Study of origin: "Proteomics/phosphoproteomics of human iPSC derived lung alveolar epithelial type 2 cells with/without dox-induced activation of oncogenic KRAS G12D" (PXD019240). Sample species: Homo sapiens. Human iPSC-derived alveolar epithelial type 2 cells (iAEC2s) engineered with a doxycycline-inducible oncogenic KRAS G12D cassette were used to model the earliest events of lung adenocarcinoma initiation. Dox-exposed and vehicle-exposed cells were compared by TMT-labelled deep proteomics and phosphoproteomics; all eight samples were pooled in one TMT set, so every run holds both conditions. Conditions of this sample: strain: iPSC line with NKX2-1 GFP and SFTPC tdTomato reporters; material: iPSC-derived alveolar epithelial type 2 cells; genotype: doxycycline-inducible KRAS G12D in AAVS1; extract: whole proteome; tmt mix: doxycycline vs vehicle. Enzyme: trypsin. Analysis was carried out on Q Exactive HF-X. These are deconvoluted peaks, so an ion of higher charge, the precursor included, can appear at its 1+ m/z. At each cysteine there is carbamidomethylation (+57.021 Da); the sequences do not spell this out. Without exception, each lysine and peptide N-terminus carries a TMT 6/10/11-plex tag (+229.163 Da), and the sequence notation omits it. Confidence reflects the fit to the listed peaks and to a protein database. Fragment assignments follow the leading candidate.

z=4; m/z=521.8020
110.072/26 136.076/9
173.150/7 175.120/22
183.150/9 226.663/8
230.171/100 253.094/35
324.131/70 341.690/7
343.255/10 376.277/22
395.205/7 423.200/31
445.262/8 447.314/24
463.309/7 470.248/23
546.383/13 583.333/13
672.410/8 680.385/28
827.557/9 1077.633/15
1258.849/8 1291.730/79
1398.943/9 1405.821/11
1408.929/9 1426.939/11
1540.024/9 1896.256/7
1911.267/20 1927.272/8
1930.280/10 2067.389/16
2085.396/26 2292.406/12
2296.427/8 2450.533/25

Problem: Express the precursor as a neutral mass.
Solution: The calculation (m/z − 1.00728) × 4 returns 2083.179 Da.

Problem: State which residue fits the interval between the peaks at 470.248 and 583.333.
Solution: Spacing 113.085 -> leucine or isoleucine (L/I), residue mass 113.084.

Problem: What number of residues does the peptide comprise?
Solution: Residues: 15.

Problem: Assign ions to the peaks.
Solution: 230.17 cleaved tag, 1291.73 b8, 680.39 y6, 110.07 immonium H, 470.25 y4, 175.12 y1, 1077.63 b6, 583.33 y5, 445.26 b2

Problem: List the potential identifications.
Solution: SQSSTKVDLPLASHR
Assignment confidence: near certain, 99%
Competing matches: -